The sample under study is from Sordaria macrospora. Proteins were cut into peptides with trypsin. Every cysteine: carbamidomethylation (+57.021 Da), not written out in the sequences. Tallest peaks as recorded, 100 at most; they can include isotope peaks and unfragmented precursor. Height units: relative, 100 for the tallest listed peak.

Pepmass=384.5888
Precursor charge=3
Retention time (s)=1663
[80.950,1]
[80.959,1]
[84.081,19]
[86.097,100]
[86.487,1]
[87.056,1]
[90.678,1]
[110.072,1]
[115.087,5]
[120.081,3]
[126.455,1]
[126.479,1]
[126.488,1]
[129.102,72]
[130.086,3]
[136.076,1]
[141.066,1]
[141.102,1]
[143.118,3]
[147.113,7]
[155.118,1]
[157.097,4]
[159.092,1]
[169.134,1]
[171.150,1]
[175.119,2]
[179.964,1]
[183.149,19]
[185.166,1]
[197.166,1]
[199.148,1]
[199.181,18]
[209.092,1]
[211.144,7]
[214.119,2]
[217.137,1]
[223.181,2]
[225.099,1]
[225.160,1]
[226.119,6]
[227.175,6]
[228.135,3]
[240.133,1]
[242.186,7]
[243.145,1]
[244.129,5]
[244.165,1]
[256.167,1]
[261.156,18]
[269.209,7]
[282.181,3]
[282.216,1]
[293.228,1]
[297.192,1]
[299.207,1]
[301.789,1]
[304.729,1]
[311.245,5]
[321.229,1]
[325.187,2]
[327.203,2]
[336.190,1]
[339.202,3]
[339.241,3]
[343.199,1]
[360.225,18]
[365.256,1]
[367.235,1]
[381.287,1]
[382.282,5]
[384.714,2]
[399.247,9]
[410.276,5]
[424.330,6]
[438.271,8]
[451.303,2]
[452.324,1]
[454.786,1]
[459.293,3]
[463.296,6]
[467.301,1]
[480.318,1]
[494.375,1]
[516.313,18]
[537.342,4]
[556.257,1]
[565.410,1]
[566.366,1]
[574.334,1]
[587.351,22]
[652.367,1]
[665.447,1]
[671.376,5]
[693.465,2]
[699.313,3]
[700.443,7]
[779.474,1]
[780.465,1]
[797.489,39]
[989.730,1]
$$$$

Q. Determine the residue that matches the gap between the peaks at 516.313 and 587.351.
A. The two peaks differ by 71.038; this matches alanine (A), residue mass 71.037.

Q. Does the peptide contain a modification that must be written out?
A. The answer is no.

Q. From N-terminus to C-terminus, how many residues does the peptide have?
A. Residue count: 11.

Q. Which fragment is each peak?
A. immonium L/I = 86.097 | y1-H2O = 129.102 | y8 = 797.489 | y6 = 587.351 | PI-CO internal = 183.149 | immonium K-NH3 = 84.081 | a2 = 199.181 | y5 = 516.313 | y2 = 261.156 | y3 = 360.225 | y8++ = 399.247 | PIAGV internal = 438.271 | LK internal = 242.186 | y1 = 147.113 | PI internal = 211.144 | a4 = 424.330 | b2 = 227.175 | y9++ = 463.296 | KPIA internal = 410.276 | y2-NH3 = 244.129 | PIAGVV internal = 537.342 | GV internal = 157.097 | y1-NH3 = 130.086 | AGV internal = 228.135 | y4 = 459.293 | PIA internal = 282.181 | PIAG internal = 339.202 | LKP internal = 339.241 | AGVV internal = 327.203 | VN internal = 214.119 | b7 = 693.465 | y3-NH3 = 343.199 | y8-NH3 = 780.465 | y2-H2O = 243.145 | b4 = 452.324 | y9-NH3++ = 454.786 | b5 = 565.410 | GVV internal = 256.167 | b3-H2O++ = 169.134 | immonium N = 87.056

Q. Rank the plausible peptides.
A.
1. ILKPIAGVVNK: 0.99

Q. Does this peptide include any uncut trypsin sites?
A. No, none.

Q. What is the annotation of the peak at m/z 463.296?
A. Peak m/z 463.296 -> y9++: the last 9 residues (KPIAGVVNK), charge 2+.

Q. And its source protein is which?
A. NmrA-like domain-containing protein (SMACR_03511, A0A8S8ZJ96), residues 290 to 300.

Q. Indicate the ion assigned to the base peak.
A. The peak at m/z 86.097 is assigned to immonium L/I, which represents the immonium ion of leucine or isoleucine.